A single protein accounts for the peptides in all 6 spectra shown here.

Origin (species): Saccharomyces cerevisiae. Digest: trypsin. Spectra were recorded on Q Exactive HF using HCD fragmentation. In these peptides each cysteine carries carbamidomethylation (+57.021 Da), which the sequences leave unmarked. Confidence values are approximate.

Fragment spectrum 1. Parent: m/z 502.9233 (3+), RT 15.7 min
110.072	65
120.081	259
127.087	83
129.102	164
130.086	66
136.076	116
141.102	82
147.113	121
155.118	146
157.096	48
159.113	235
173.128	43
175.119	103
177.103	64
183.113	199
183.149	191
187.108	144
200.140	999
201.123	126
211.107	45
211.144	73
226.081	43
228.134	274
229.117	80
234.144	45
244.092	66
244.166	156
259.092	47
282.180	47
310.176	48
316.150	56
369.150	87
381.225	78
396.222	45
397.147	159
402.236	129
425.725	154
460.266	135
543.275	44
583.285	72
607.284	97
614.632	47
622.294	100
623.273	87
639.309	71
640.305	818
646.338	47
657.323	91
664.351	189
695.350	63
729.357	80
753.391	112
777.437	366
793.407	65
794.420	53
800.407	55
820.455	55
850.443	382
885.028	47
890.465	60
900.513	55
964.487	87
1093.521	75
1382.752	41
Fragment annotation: 110.07: H immonium; 129.10: y1-H2O; 130.09: y1-NH3; 147.11: y1; 159.11: int. SV-CO; 173.13: int. LS-CO; 183.11: int. LS-H2O; 183.15: int. PL-CO; 187.11: int. SV; 200.14: a2; 201.12: int. LS; 211.11: b2-NH3; 211.14: int. PL; 226.08: int. EN-H2O; 228.13: b2; 229.12: int. VE; 244.09: int. EN; 244.17: y2; 316.15: int. SVE; 381.23: y3; 396.22: b4-H2O; 397.15: int. GSDH; 425.73: y8(2+); 543.28: b5; 583.29: y5; 607.28: int. PLGSDH; 622.29: y6-H2O; 623.27: y6-NH3; 639.31: b6-H2O; 640.31: y6; 657.32: b6; 753.39: y7; 850.44: y8; 964.49: y9; 1093.52: y10
Proposed sequence: NLSVENPLGSDHPK
Posterior probability: 99%

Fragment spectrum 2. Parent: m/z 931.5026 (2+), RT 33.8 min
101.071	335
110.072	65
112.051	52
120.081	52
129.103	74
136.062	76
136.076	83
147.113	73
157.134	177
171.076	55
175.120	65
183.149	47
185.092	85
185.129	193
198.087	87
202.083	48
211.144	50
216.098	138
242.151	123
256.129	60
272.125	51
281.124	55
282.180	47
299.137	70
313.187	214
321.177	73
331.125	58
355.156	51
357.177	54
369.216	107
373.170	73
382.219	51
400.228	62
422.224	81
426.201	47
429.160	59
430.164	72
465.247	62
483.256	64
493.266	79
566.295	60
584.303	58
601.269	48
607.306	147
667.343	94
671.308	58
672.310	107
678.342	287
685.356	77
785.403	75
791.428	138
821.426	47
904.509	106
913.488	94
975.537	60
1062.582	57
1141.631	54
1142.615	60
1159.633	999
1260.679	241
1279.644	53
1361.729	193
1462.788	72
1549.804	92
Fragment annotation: 101.07: Q immonium; 129.10: y1-H2O; 147.11: y1; 157.13: a2; 185.09: int. PS; 185.13: b2; 198.09: int. QS-H2O; 216.10: int. QS; 242.15: int. LQ; 256.13: int. PSA; 313.19: b3; 321.18: y3; 357.18: int. TPSA; 369.22: int. PSAL; 422.22: y4; 483.26: b5-H2O; 493.27: y5; 584.30: b6-H2O; 607.31: y6; 678.34: y7; 685.36: b7-H2O; 791.43: y8; 904.51: y9; 1062.58: y11; 1141.63: y12-H2O; 1142.62: y12-NH3; 1159.63: y12; 1260.68: y13; 1361.73: y14; 1462.79: y15; 1549.80: y16
Proposed sequence: ALQSTTTPSALIANATSSK
Posterior probability: 90%

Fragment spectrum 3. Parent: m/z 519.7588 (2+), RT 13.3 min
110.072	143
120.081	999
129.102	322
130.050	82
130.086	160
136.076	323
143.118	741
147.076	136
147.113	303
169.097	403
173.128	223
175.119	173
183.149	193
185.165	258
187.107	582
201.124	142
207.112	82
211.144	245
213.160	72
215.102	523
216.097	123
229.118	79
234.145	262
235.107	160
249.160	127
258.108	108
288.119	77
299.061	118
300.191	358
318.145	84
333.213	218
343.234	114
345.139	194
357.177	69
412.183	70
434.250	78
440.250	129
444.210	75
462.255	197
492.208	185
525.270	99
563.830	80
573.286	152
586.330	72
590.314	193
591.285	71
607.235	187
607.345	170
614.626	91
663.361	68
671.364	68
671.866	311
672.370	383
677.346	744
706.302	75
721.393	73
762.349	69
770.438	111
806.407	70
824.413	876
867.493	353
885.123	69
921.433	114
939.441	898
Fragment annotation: 120.08: F immonium; 129.10: y1-H2O; 130.09: y1-NH3; 147.11: y1; 187.11: a2; 201.12: int. EV-CO; 207.11: int. FS-CO; 215.10: b2; 216.10: int. SQ; 229.12: int. EV; 234.15: y2; 235.11: int. FS; 258.11: int. QE; 333.21: y3; 345.14: int. SQE; 357.18: int. QEV; 444.21: int. SQEV; 462.26: y4; 492.21: int. FSQE; 573.29: y5-NH3; 590.31: y5; 677.35: y6; 706.30: b6; 806.41: y7-H2O; 824.41: y7; 921.43: y8-H2O; 939.44: y8
Proposed sequence: VDFSQEVSK
Posterior probability: 99%

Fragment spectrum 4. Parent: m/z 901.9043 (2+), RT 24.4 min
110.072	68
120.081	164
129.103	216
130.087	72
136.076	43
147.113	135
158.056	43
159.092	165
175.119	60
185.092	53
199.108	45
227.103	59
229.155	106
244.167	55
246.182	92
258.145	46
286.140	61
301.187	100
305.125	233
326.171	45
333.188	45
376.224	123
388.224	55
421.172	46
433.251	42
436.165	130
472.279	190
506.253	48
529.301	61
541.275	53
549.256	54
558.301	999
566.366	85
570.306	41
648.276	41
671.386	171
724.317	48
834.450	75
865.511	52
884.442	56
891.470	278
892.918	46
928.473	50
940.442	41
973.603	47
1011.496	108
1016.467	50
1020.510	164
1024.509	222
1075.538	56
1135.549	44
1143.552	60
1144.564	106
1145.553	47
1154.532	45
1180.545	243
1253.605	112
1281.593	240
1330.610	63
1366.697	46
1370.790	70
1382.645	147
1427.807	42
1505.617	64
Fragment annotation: 120.08: F immonium; 136.08: Y immonium; 175.12: y1; 333.19: y3; 421.17: b4; 541.28: y5-NH3; 558.30: y5; 671.39: y6; 834.45: y7; 891.47: y8; 1020.51: y9; 1180.55: y10; 1281.59: y11; 1382.65: y12
Proposed sequence: GDFTTTCEGYIPQTGR
Posterior probability: 99%

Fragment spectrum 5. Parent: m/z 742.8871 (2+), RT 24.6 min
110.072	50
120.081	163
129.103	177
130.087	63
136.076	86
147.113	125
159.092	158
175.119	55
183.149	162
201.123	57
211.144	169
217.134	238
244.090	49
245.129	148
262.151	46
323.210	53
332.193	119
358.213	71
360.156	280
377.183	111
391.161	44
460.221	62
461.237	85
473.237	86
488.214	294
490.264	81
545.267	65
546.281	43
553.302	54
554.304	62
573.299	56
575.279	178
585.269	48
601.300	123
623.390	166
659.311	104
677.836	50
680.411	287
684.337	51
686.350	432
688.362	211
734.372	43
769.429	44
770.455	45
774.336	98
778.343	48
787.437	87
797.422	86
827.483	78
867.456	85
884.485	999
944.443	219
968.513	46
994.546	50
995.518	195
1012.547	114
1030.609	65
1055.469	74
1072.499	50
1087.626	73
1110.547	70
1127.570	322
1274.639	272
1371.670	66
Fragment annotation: 120.08: F immonium; 129.10: y1-H2O; 130.09: y1-NH3; 147.11: y1; 183.15: a2; 211.14: b2; 217.13: int. PF-CO; 245.13: int. PF; 332.19: y3; 358.21: b3; 360.16: int. PFD; 391.16: int. FDQ; 461.24: y4; 473.24: b4; 488.21: int. PFDQ; 553.30: int. PVLNE; 573.30: a5; 575.28: y5; 585.27: int. PFDQP; 601.30: b5; 677.84: y12-NH3(2+); 684.34: int. PFDQPV; 686.35: y12(2+); 688.36: y6; 734.37: precursor-NH3(2+); 769.43: a7; 787.44: y7; 797.42: b7; 867.46: y8-NH3; 884.49: y8; 995.52: y9-NH3; 1012.55: y9; 1110.55: y10-NH3; 1127.57: y10; 1274.64: y11
Proposed sequence: IPFDQPVLNEGQK
Posterior probability: 90%

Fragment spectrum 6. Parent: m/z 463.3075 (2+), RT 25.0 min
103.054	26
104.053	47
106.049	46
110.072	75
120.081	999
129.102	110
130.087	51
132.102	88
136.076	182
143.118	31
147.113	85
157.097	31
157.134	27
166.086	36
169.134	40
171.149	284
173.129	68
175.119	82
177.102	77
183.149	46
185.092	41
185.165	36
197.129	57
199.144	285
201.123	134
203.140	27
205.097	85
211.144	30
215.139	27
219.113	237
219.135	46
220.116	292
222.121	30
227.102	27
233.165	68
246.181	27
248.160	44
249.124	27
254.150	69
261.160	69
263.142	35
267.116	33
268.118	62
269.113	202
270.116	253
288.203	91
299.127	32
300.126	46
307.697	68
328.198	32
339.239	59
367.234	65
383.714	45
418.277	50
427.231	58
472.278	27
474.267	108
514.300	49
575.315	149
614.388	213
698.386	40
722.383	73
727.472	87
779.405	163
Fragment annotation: 129.10: y1-H2O; 130.09: y1-NH3; 147.11: y1; 171.15: a2; 199.14: b2; 201.12: y4-NH3(2+); 248.16: y2; 254.15: int. PVG; 307.70: y6(2+); 367.23: int. IPVG; 614.39: y6; 727.47: y7
Proposed sequence: VVIPVGITK
Posterior probability: 95%

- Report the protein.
  Putative proline--tRNA ligase YHR020W (YHR020W, P38708).

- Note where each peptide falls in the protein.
  ALQSTTTPSALIANATSSK (46-64), VDFSQEVSK (142-150), GDFTTTCEGYIPQTGR (390-405), NLSVENPLGSDHPK (424-437), VVIPVGITK (477-485), IPFDQPVLNEGQK (658-670).

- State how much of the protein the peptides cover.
  12% coverage, from 80 of 688 residues.